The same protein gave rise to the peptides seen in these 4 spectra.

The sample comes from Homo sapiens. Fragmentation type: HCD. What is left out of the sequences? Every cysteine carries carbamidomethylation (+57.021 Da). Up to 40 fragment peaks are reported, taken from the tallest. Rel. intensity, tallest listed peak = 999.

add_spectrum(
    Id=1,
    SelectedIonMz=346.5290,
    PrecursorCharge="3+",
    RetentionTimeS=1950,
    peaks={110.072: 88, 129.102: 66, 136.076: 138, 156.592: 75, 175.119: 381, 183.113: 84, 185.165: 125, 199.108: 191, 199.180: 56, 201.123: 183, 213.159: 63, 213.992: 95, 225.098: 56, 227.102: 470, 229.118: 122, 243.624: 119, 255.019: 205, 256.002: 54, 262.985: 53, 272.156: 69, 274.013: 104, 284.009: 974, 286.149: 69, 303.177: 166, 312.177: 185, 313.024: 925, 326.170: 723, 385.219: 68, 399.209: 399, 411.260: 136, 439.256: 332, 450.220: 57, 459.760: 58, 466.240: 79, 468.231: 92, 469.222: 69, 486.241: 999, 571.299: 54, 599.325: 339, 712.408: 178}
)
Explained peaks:
* 175.12 = y1 +R
* 312.18 = y2 +H
* 156.59 = y2++
* 399.21 = y3 +S
* 486.24 = y4 +S
* 243.62 = y4++
* 599.33 = y5 +L
* 712.41 = y6 +L
* 227.10 = b2 +PE
* 326.17 = b3 +V
* 439.26 = b4 +L
* 468.23 = y4-H2O
* 199.11 = a2
* 411.26 = a4
* 183.11 = int LS-H2O
* 185.17 = int VL-CO
* 201.12 = int LS
* 213.16 = int VL
* 225.10 = int SH
* 229.12 = int EV
* 110.07 = imm H
Putative peptide: PEVLLSSHR
Estimated probability: 99%

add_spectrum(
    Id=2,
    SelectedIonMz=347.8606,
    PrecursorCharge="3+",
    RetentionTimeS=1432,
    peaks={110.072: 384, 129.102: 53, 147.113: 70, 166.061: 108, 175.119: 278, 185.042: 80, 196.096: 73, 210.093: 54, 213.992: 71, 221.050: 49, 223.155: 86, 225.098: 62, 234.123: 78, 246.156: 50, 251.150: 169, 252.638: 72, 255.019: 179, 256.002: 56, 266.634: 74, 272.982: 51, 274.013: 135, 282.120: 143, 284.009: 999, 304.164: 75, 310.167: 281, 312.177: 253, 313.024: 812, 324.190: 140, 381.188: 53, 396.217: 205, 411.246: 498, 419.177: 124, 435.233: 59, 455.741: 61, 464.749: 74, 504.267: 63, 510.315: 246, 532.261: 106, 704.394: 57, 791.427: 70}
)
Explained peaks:
* 175.12 = y1 +R
* 312.18 = y2 +H
* 411.25 = y3 +V
* 510.32 = y4 +V
* 324.19 = y5++ +H
* 704.39 = y6 +G
* 791.43 = y7 +S
* 396.22 = y7++
* 464.75 = y8++ +H
* 310.17 = y8+++
* 251.15 = b2 +LH
* 532.26 = b5 +SGH
* 266.63 = b5++
* 455.74 = y8-H2O++
* 223.16 = a2
* 504.27 = a5
* 225.10 = int HS
* 282.12 = int HSG
* 381.19 = int SGHV
* 419.18 = int HSGH
* 110.07 = imm H
Putative peptide: LHSGHVVHR
Estimated probability: 99%

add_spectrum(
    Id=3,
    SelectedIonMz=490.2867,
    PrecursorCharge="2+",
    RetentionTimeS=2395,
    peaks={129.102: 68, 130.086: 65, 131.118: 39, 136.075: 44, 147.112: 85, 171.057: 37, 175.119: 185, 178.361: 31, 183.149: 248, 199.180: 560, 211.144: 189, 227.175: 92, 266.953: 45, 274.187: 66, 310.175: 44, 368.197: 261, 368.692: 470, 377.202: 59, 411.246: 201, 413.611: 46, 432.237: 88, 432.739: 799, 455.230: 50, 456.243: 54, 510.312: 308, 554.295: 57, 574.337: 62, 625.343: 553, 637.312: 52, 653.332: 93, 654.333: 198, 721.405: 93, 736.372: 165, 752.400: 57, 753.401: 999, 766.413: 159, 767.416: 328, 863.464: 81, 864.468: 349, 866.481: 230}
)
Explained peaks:
* 175.12 = y1 +R
* 274.19 = y2 +V
* 411.25 = y3 +H
* 510.31 = y4 +V
* 625.34 = y5 +D
* 753.40 = y6 +Q
* 377.20 = y6++
* 866.48 = y7 +L
* 227.18 = b2 +LL
* 736.37 = y6-NH3
* 368.20 = y6-H2O++
* 368.69 = y6-NH3++
* 199.18 = a2
* 456.24 = int LQDV
Putative peptide: LLQDVHVR
Estimated probability: 99%

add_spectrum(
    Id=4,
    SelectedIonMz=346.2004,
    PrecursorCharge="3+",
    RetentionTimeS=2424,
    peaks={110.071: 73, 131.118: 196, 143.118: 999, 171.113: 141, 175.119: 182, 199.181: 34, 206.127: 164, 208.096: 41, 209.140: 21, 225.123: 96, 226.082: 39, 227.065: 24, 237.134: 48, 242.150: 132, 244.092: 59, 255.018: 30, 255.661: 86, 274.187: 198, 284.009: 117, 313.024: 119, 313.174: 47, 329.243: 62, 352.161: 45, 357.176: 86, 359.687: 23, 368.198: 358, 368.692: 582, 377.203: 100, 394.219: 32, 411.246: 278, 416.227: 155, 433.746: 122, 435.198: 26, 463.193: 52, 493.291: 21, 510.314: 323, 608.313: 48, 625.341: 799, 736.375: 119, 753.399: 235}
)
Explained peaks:
* 175.12 = y1 +R
* 274.19 = y2 +V
* 411.25 = y3 +H
* 206.13 = y3++
* 510.31 = y4 +V
* 255.66 = y4++
* 625.34 = y5 +D
* 313.17 = y5++
* 753.40 = y6 +Q
* 377.20 = y6++
* 433.75 = y7++ +L
* 171.11 = b2 +GL
* 394.22 = y3-NH3
* 493.29 = y4-NH3
* 608.31 = y5-NH3
* 736.38 = y6-NH3
* 368.20 = y6-H2O++
* 368.69 = y6-NH3++
* 143.12 = a2
* 209.14 = int VH-CO
* 237.13 = int VH
* 242.15 = int LQ
* 244.09 = int QD
* 352.16 = int DVH
* 357.18 = int LQD
* 110.07 = imm H
Putative peptide: GLLQDVHVR
Estimated probability: 99%

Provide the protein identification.
Mitogen-activated protein kinase 15 (MAPK15, Q8TD08).

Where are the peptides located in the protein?
GLLQDVHVR (107-115), LLQDVHVR (108-115), LHSGHVVHR (128-136), PEVLLSSHR (186-194).

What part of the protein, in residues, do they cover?
5% coverage, from 27 of 544 residues.